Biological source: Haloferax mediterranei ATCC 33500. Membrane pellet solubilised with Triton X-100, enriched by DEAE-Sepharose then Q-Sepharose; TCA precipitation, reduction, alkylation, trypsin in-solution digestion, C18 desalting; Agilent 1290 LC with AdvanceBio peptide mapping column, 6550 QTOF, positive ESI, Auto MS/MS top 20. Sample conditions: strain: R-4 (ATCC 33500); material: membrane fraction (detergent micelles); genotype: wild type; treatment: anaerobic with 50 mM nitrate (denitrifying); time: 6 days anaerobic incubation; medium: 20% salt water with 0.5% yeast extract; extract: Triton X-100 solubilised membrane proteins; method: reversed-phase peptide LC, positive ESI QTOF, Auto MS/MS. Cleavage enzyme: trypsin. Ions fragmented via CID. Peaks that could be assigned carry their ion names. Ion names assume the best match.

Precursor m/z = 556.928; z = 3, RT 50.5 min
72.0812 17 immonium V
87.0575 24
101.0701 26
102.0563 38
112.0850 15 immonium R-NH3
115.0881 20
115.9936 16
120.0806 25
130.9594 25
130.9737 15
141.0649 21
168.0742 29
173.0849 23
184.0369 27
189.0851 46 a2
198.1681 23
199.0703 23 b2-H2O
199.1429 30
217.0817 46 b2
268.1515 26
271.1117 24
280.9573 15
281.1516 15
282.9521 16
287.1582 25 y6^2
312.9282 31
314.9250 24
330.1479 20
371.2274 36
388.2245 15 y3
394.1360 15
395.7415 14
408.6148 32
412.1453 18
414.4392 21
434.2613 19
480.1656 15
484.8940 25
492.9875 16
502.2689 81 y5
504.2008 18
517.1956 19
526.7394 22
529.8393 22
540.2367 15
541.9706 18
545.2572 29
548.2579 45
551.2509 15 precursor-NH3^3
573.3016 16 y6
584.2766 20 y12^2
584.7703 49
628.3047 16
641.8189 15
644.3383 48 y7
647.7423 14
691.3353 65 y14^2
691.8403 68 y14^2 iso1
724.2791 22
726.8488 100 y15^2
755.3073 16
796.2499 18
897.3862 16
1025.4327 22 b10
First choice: DTATIDGSLEAAGGNVR plus a sodium ion in place of a proton (+21.982 Da), site not determined [low]
Precursor neutral mass: 1667.762 Da